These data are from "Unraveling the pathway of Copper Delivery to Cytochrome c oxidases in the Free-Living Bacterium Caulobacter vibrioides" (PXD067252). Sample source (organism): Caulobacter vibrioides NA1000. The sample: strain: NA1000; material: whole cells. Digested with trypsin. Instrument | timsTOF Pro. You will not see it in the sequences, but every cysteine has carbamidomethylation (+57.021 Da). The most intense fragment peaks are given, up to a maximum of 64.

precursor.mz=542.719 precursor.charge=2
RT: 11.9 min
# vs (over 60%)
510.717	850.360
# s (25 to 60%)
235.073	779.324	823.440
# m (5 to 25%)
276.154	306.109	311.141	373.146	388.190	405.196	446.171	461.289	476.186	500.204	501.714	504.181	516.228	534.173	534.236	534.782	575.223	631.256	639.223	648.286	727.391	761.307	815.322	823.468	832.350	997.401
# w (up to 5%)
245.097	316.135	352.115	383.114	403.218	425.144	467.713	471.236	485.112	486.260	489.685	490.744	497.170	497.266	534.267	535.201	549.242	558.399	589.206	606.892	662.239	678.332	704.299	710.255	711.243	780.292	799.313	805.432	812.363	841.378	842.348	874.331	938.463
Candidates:
* SM(+15.99)AMNEEEK - confident
Chemical formula: C41H69N11O19S2
Theoretical neutral mass: 1083.4213 Da
Share of listed intensity explained: 57%
Protein match: ATP-dependent zinc metalloprotease FtsH (ftsH, B8H444)
Residues: 399-407
Neutral mass: 1083.423 Da
Residues the ladder does not order: E8-K9
Peak annotations: 850.360 y7; 510.717 precursor-CH4SO++; 779.324 y6; 235.073 b2; 648.286 y5; 534.236 y4; 761.307 y6-H2O; 832.350 y7-H2O; 446.171 int(AMNE); 997.401 y8; 276.154 y2; 631.256 y5-NH3; 516.228 y4-H2O; 306.109 b3; 405.196 y3; 534.173 b5-NH3; 662.239 b6-H2O; 316.135 y5-NH3++